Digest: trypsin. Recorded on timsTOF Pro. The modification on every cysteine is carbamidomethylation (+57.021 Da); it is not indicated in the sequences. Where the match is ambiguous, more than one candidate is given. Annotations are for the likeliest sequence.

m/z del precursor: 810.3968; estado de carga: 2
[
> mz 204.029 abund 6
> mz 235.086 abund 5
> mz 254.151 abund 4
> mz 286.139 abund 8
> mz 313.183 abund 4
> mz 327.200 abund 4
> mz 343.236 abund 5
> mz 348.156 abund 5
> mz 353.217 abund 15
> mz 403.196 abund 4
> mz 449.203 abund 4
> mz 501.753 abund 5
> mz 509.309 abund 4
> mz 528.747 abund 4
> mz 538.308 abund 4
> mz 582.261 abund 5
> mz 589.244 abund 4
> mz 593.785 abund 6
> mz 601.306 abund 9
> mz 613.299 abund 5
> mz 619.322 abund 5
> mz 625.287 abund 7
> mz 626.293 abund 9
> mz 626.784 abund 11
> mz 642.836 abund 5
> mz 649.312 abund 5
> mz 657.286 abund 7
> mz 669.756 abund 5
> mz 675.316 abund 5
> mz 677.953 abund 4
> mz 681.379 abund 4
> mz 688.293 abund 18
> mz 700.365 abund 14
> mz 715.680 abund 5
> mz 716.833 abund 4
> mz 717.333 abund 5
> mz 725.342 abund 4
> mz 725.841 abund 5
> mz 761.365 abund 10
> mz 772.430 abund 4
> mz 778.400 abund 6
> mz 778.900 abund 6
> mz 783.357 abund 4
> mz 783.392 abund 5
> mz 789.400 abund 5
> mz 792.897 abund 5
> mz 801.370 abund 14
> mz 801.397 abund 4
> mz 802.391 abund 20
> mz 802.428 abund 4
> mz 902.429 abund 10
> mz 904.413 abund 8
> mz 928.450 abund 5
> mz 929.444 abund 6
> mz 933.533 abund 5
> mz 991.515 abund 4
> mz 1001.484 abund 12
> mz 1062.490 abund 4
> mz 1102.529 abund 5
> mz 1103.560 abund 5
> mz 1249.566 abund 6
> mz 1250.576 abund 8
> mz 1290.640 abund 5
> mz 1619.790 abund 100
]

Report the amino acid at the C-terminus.
It is arginine (R).

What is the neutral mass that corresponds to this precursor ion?
Take the m/z, subtract 1.00728, multiply what remains by 2, and you get 1618.779 Da.

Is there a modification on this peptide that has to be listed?
Affirmative: oxidation on M5.

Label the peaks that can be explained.
* 688.29 = y5
* 801.37 = y6
* 902.43 = y7
* 1001.48 = y8
* 1102.53 = y9
* 1249.57 = y10
* 625.29 = y10++
* 725.34 = y12++
* 619.32 = b6
* 783.36 = y6-H2O
* 716.83 = y12-NH3++
* 254.15 = b3-H2O
* 353.22 = b4-H2O
* 601.31 = b6-H2O
* 700.37 = b7-H2O
* 778.40 = prec-CH4SO++
* 801.40 = prec-H2O++
* 1619.79 = prec
* 449.20 = internal-TVM[Oxidation]T
* 717.33 = y12-NH3++ isotope
* 725.84 = y12++ isotope
* 778.90 = prec-CH4SO++ isotope
* 1250.58 = y10 isotope

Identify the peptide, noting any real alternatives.
1. VATVM[Oxidation]TVTLTCDHR | 99%

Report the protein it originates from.
Acetyltransferase component of pyruvate dehydrogenase complex (CCNA_01803, A0A0H3C893), residues 389 to 402.

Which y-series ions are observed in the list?
y5, y6, y7, y8, y9, y10 and y12.

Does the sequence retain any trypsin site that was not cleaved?
The peptide contains none.

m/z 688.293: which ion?
m/z: 688.293 | Ion: y5 | Description: the last 5 residues (TCDHR), charge 1+